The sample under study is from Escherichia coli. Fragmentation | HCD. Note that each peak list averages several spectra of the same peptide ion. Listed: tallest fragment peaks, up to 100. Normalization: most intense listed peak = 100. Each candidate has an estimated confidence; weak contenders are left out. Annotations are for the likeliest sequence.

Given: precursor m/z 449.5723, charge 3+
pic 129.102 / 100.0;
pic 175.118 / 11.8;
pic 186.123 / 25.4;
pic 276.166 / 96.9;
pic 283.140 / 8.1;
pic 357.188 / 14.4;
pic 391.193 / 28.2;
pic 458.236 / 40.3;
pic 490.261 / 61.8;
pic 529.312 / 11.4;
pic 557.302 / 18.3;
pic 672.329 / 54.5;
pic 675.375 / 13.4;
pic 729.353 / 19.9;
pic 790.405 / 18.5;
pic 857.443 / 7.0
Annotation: 175.118 y1; 276.166 y2; 391.193 y3; 490.261 y4; 675.375 y6; 790.405 y7; 357.188 b3; 458.236 b4; 557.302 b5; 672.329 b6; 729.353 b7; 857.443 b8; 529.312 a5; 186.123 internal GK
Interpretation: RAETVDGKVDTR (firm, 99%)
Elemental formula: C54H95N19O21
Calculated monoisotopic mass: 1345.6950 Da
Explained intensity: 80%
Bonds covered: 9 of 11
Protein match: Respiratory nitrate reductase 1 beta chain (narH, P11349)
Protein positions: 417-428
Species: Escherichia coli